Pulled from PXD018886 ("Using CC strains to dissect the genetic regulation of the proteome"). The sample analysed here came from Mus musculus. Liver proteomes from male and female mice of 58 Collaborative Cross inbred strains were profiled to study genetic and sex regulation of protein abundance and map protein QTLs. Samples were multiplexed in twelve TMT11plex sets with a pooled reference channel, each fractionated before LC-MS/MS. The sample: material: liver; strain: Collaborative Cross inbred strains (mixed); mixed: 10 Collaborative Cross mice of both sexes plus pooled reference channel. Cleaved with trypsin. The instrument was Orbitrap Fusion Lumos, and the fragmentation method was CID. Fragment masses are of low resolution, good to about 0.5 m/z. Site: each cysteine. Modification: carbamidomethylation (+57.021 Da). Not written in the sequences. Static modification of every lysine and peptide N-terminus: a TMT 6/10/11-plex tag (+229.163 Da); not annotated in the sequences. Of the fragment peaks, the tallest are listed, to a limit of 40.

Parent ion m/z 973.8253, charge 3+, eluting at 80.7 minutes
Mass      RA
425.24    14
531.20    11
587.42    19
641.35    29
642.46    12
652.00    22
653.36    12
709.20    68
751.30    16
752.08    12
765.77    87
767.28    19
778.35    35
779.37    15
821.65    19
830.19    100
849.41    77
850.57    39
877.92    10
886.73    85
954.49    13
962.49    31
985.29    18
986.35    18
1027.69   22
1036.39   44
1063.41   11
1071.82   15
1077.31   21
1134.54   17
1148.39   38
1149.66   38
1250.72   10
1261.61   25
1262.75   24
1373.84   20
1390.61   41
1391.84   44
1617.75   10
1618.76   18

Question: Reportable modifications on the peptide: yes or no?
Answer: Yes, this peptide has dioxidation on W16.

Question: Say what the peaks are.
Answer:
y5: 653.36
y6: 767.28
y7: 985.29
y8: 1148.39
y9: 1261.61
y10: 1390.61
y12: 1617.75
y16++: 1036.39
y17++: 1071.82
b4: 641.35
b5: 778.35
b6: 849.41
b6++: 425.24
b8++: 531.20
b9++: 587.42
b10++: 652.00
b11++: 709.20
b12++: 765.77
b13++: 830.19
b14++: 886.73
b16++: 1077.31
b17++: 1134.54
b14-NH3++ or b14-H2O++: 877.92
b4 iso1: 642.46
b5 iso1: 779.37
b6 iso1: 850.57
y9 iso1: 1262.75

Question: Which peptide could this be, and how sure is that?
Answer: GIIQHAPNLENIELYW(+31.99)NSYNNR, 90%

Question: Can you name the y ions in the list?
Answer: y5, y6, y7, y8, y9, y10, y12, y16 and y17.